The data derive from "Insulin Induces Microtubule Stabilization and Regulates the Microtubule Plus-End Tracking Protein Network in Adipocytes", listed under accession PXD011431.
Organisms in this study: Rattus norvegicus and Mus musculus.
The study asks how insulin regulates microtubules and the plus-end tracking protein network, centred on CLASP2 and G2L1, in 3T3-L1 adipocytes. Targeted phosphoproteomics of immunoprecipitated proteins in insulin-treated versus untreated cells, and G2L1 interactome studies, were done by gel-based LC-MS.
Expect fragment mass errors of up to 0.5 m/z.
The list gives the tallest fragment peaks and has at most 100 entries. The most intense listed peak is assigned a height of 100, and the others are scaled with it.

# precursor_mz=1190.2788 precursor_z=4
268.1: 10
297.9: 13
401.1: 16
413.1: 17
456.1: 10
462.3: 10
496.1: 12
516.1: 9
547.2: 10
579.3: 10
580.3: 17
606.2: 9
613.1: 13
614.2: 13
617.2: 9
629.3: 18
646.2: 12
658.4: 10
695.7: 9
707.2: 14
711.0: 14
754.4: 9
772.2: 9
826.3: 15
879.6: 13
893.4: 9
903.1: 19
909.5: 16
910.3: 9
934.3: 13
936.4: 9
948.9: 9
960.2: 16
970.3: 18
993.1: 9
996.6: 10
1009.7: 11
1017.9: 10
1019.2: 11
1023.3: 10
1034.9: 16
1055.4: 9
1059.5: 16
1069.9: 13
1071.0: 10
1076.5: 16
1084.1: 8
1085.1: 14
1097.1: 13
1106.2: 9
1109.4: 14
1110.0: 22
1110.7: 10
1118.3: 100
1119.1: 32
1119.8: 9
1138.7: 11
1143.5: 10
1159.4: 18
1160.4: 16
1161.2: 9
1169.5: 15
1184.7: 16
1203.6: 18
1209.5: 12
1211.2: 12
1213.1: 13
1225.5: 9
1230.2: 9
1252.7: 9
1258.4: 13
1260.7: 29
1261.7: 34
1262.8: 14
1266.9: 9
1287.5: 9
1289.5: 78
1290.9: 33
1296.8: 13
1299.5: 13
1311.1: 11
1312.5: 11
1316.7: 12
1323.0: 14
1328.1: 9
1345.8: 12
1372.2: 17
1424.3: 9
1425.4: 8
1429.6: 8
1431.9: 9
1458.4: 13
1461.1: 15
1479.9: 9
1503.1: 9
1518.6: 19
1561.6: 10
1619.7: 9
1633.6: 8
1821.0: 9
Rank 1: unknown
Precursor neutral mass: 4757.086 Da